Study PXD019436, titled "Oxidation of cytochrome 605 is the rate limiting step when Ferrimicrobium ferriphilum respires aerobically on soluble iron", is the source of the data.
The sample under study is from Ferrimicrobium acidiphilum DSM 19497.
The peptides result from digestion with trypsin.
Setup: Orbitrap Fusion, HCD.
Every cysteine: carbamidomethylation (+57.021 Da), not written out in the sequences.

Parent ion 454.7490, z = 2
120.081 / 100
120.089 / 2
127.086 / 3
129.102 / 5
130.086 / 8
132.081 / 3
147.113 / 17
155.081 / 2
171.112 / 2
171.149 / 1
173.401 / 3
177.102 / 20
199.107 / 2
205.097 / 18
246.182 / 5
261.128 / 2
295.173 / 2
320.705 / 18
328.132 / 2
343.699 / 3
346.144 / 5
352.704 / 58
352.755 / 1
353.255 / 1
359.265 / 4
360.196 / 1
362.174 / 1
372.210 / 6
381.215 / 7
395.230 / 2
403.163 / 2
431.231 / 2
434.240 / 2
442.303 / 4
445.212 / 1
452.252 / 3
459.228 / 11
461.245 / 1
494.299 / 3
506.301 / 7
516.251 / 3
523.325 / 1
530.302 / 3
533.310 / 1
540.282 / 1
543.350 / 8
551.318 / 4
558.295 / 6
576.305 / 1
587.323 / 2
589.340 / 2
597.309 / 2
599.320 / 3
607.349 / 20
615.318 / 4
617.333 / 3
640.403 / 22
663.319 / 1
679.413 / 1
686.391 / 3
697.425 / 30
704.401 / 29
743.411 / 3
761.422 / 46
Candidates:
1. FGPTM(ox)LVK	0.99
Modifications: oxidation on M5
Calculated mass: 907.4837 Da
Intensity explained: 91%
Bonds covered: 7 of 7
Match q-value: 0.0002
Protein's organism: Ferrimicrobium acidiphilum
Residues the ladder does not order: none
What each peak is: F immonium = 120.081, y6++ = 352.704, y7+ = 761.422, y7-CH4SO+ = 697.425, y6+ = 704.401, y6-CH4SO+ = 640.403, y5+ = 607.349, a2+ = 177.102, y6-CH4SO++ = 320.705, b2+ = 205.097, y1+ = 147.113, int. PTM(ox)L = 459.228, y1-NH3+ = 130.086, y5-CH4SO+ = 543.350, y7++ = 381.215, y4+ = 506.301, int. PTM(ox)LV = 558.295, y7-H2O++ = 372.210, y1-H2O+ = 129.102, int. PTM(ox) = 346.144, y2+ = 246.182, y4-CH4SO+ = 442.303, y3+ = 359.265, y6-H2O+ = 686.391, y6-H2O++ = 343.699, y7-H2O+ = 743.411, int. GP-CO = 127.086, b6-CH4SO+ = 599.320, int. PT-CO = 171.112, int. PT = 199.107, y5-H2O++ = 295.173, y5-H2O+ = 589.340, int. GPTM(ox) = 403.163, int. PTM(ox)-H2O = 328.132, int. GP = 155.081, int. M(ox)L = 261.128, int. M(ox)LV = 360.196, int. TM(ox)L = 362.174, int. TM(ox)LV = 461.245, b6+ = 663.319